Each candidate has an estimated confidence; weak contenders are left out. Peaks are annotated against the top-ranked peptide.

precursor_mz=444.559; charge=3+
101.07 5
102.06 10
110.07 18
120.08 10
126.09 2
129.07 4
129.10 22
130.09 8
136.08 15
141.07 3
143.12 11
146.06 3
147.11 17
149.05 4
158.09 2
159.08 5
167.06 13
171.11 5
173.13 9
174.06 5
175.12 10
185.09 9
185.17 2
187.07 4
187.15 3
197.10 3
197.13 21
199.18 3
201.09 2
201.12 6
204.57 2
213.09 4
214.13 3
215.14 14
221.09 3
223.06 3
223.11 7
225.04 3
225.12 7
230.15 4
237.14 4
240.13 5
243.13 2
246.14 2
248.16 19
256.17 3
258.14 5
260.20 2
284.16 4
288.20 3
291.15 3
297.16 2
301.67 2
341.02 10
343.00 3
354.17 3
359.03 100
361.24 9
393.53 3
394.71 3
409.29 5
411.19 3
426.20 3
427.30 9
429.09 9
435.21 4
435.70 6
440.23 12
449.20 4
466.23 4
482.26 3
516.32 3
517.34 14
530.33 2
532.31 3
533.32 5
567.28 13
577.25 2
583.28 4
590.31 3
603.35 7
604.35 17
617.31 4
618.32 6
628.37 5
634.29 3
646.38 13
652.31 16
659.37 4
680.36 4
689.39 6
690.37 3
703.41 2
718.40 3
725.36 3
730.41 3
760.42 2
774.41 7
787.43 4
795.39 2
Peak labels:
y1 +K	147.11
y2 +T	248.16
y3 +W(+31.99)	466.23
y4 +T	567.28
y5 +I	680.36
y6 +D	795.39
b2 +GR	214.13
b4 +PE	440.23
b6 +PD	652.31
y1-18	129.10
y1-17	130.09
y2-18	230.15
y3-17	449.20
b2-17	197.10
b6-18	634.29
immonium E	102.06
Suggested sequence: GRPEPDITW(+31.99)TK
Confidence: 90%
Modified residues: dioxidation on W9; Chemical formula: C58H90N16O20; Theoretical neutral mass: 1330.6517 Da; Explained intensity: 21%; Cleavages seen: 8 of 10; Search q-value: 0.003; Source protein: Titin (TTN, Q8WZ42); Order not fixed by the main ion series: G1-R2, P3-E4

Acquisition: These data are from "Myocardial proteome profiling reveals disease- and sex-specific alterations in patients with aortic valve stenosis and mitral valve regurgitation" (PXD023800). Sampled organism(s): Homo sapiens. Left ventricular myocardial biopsies from patients with aortic valve stenosis, mitral valve regurgitation and healthy donor hearts were profiled by label-free proteomics to find disease- and sex-specific protein changes. Individual samples were measured on an Orbitrap Fusion, and a pooled reference peptide mix from all groups was measured on a Q Exactive HF-X. Experimental condition: run type: pooled QC; method: Q Exactive HF-X, label-free data-dependent acquisition, unfractionated. Protease for the digest: trypsin. The data were collected using HCD fragmentation.